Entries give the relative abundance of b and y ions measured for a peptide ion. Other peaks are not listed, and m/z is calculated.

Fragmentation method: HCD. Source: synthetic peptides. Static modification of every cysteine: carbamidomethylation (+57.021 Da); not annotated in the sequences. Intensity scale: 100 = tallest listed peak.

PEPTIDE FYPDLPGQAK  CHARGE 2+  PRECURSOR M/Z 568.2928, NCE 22
> 825.446	39 "y8"
> 728.394	2 "y7"
> 613.367	3 "y6"
> 500.283	6 "y5"
> 494.759	3 "y9²⁺"
> 413.227	100 "y8²⁺"
> 311.139	16 "b2"

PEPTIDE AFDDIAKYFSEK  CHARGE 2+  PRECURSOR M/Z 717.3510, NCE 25
> 1287.589	15 "b11"
> 1215.589	47 "y10"
> 1158.547	6 "b10"
> 1100.562	19 "y9"
> 1071.515	12 "b9"
> 985.535	24 "y8"
> 924.446	12 "b8"
> 872.451	100 "y7"
> 801.414	43 "y6"
> 761.383	6 "b7"
> 681.832	55 "y11²⁺"
> 673.319	53 "y5"
> 633.288	19 "b6"
> 608.298	95 "y10²⁺"
> 562.251	32 "b5"
> 550.785	46 "y9²⁺"
> 510.256	24 "y4"
> 493.271	7 "y8²⁺"
> 449.167	67 "b4"
> 401.211	3 "y6²⁺"
> 363.187	32 "y3"
> 334.140	24 "b3"
> 276.155	14 "y2"
> 219.113	45 "b2"
> 147.113	33 "y1"

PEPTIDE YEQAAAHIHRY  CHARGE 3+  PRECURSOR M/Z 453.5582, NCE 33
> 938.495	28 "y8"
> 867.458	45 "y7"
> 796.421	42 "y6"
> 771.342	5 "b7"
> 725.384	66 "y5"
> 598.302	27 "y10²⁺"
> 589.297	53 "b10²⁺"
> 588.325	89 "y4"
> 563.246	2 "b5"
> 533.781	16 "y9²⁺"
> 475.241	100 "y3"
> 469.751	51 "y8²⁺"
> 434.233	44 "y7²⁺"
> 421.172	4 "b3"
> 398.714	29 "y6²⁺"
> 363.196	51 "y5²⁺"
> 338.182	28 "y2"
> 294.666	2 "y4²⁺"
> 293.113	32 "b2"
> 238.124	2 "y3²⁺"
> 182.081	13 "y1"

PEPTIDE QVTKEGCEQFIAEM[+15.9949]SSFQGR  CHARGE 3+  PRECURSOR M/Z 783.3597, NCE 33
> 1288.599	13 "y11"
> 1207.541	10 "b10"
> 1141.531	22 "y10"
> 1060.473	18 "b9"
> 1028.447	100 "y9"
> 1010.449	10 "y17²⁺"
> 957.409	48 "y8"
> 932.414	18 "b8"
> 834.374	11 "b14²⁺"
> 828.367	48 "y7"
> 803.372	4 "b7"
> 681.331	89 "y6"
> 643.341	4 "b6"
> 604.274	20 "b10²⁺"
> 594.299	47 "y5"
> 530.740	18 "b9²⁺"
> 507.267	33 "y4"
> 466.711	19 "b8²⁺"
> 360.199	23 "y3"
> 329.182	4 "b3"
> 232.140	47 "y2"
> 228.134	20 "b2"
> 175.119	20 "y1"

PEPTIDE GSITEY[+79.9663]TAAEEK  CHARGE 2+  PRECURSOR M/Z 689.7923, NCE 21
> 1234.524	2 "y10"
> 1232.472	3 "b11"
> 1121.440	84 "y9"
> 1103.429	8 "b10"
> 1020.392	41 "y8"
> 974.387	5 "b9"
> 903.350	3 "b8"
> 891.350	41 "y7"
> 832.312	3 "b7"
> 731.265	4 "b6"
> 661.282	4 "y11²⁺"
> 648.320	13 "y6"
> 617.766	35 "y10²⁺"
> 561.224	100 "y9²⁺"
> 547.272	7 "y5"
> 488.235	8 "b5"
> 476.235	11 "y4"
> 405.198	11 "y3"
> 359.193	22 "b4"
> 276.155	11 "y2"
> 258.145	10 "b3"
> 147.113	3 "y1"

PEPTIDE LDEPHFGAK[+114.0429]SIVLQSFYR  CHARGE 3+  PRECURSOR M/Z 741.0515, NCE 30
> 1408.722	2 "b12"
> 1309.654	4 "b11"
> 1196.569	7 "b10"
> 1112.610	19 "y9"
> 1109.537	8 "b9"
> 1054.532	9 "y17²⁺"
> 1025.578	17 "y8"
> 997.018	3 "y16²⁺"
> 932.497	18 "y15²⁺"
> 912.494	84 "y7"
> 883.970	5 "y14²⁺"
> 867.400	18 "b8"
> 815.441	9 "y13²⁺"
> 813.425	100 "y6"
> 796.362	6 "b7"
> 761.407	4 "b13²⁺"
> 739.341	10 "b6"
> 704.865	12 "b12²⁺"
> 700.341	66 "y5"
> 677.878	3 "y10²⁺"
> 655.330	15 "b11²⁺"
> 598.788	9 "b10²⁺"
> 592.273	8 "b5"
> 572.283	45 "y4"
> 555.272	7 "b9²⁺"
> 485.251	9 "y3"
> 407.216	3 "y6²⁺"
> 358.161	8 "b3"
> 338.182	6 "y2"
> 229.118	44 "b2"
> 175.119	10 "y1"

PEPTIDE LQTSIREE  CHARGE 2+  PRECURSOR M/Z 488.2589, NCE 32
> 862.427	9 "y7"
> 734.368	100 "y6"
> 633.320	20 "y5"
> 546.288	6 "y4"
> 433.204	9 "y3"
> 343.198	2 "b3"
> 242.150	18 "b2"
> 148.060	1 "y1"

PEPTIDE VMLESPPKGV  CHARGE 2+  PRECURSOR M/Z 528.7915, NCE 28
> 957.507	14 "y9"
> 939.497	2 "b9"
> 826.467	100 "y8"
> 713.383	41 "y7"
> 657.328	3 "b6"
> 584.340	79 "y6"
> 560.275	3 "b5"
> 497.308	79 "y5"
> 479.257	26 "y9²⁺"
> 473.243	7 "b4"
> 470.252	2 "b9²⁺"
> 413.737	7 "y8²⁺"
> 400.255	9 "y4"
> 344.200	20 "b3"
> 303.203	4 "y3"
> 292.674	2 "y6²⁺"
> 231.116	71 "b2"
> 175.108	3 "y2"
> 118.086	3 "y1"

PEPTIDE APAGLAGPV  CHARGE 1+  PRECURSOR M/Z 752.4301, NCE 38
> 681.393	4 "y8"
> 635.351	1 "b8"
> 538.298	10 "b7"
> 513.303	2 "y6"
> 481.277	19 "b6"
> 456.282	2 "y5"
> 410.240	86 "b5"
> 343.198	7 "y4"
> 297.156	100 "b4"
> 272.160	37 "y3"
> 240.134	19 "b3"
> 215.139	99 "y2"
> 169.097	60 "b2"

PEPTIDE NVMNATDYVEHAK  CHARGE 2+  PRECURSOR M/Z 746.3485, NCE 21
> 1278.578	57 "y11"
> 1147.538	43 "y10"
> 1033.495	29 "y9"
> 962.458	29 "y8"
> 639.793	100 "y11²⁺"
> 530.239	14 "b5"
> 345.159	14 "b3"
> 214.119	57 "b2"

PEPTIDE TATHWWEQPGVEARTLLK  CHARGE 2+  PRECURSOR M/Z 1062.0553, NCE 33
> 1712.912	37 "y14"
> 1526.833	71 "y13"
> 1340.753	47 "y12"
> 1211.711	35 "y11"
> 1083.652	100 "y10"
> 1040.458	11 "b8"
> 989.003	8 "b17²⁺"
> 986.599	6 "y9"
> 925.489	9 "y15²⁺"
> 912.400	19 "b7"
> 856.960	6 "y14²⁺"
> 830.509	7 "y7"
> 783.357	11 "b6"
> 701.467	23 "y6"
> 597.278	43 "b5"
> 411.199	38 "b4"
> 147.113	7 "y1"